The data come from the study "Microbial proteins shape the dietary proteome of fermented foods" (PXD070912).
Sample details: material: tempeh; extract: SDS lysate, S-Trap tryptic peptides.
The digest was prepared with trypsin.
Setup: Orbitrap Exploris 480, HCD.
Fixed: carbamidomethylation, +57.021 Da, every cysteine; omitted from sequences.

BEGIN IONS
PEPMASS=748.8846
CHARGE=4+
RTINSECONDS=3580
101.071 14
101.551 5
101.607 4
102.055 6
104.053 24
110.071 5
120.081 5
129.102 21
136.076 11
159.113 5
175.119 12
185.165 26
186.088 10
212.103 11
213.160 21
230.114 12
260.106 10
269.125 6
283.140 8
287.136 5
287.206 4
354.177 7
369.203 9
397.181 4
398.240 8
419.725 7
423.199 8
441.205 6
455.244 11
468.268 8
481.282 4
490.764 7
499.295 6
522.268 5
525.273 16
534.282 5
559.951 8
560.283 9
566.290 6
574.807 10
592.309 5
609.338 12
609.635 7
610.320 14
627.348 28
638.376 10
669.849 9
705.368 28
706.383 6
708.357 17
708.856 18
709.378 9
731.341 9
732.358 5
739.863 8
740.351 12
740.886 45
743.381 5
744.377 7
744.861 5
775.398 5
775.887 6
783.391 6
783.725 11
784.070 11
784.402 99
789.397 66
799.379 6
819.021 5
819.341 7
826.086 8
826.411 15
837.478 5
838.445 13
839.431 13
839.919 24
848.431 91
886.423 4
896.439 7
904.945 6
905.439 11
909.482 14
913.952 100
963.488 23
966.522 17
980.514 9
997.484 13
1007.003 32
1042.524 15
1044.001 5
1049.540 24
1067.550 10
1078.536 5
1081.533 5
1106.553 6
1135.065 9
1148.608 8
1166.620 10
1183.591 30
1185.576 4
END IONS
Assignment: VLGQTQPGGAASVMQSAATRN(+0.98)EQAGLVGHR
Est. probability: 0.90
Runners-up: n/a
Theoretical neutral mass: 2991.4945 Da | Precursor mass error: +5.0 ppm | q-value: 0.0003 | Neutral mass: 2991.509 Da | Order not shown by the fragments: V1-L2, G3-Q4, T19-R20, Q23-A24, G25-L26, G28-H29
Peak identities: 101.071 [immonium Q], 102.055 [immonium E], 104.053 [immonium M], 110.071 [immonium H], 175.119 [y1], 185.165 [a2], 186.088 [internal GQ], 212.103 [internal PGG], 213.160 [b2], 230.114 [internal QT], 260.106 [internal MQ], 269.125 [internal GQT-H2O], 283.140 [internal QPG], 287.136 [internal GQT], 354.177 [internal PGGAA], 369.203 [y3], 398.240 [b4], 468.268 [y4], 481.282 [b5-H2O], 499.295 [b5], 609.338 [b6-H2O], 609.635 [y17+++], 610.320 [b6-NH3], 627.348 [b6], 638.376 [y6], 669.849 [y12++], 705.368 [y13++], 706.383 [b7-H2O], 740.886 [y14++], 744.377 [precursor-H2O++++], 775.398 [y15-H2O++], 775.887 [y15-NH3++], 784.402 [y15++], 789.397 [y24+++], 837.478 [y8], 838.445 [b9], 839.431 [y16-H2O++], 839.919 [y16-NH3++], 848.431 [y16++], 904.945 [y17-H2O++], 905.439 [y17-NH3++], 909.482 [b10], 913.952 [y17++], 963.488 [y18++], 966.522 [y9], 980.514 [b11], 1007.003 [y19++], 1042.524 [y20++], 1049.540 [b12-H2O], 1067.550 [b12], 1078.536 [b22++], 1081.533 [y10], 1106.553 [y22++], 1135.065 [y23++], 1148.608 [b13-H2O], 1166.620 [b13], 1183.591 [y24++]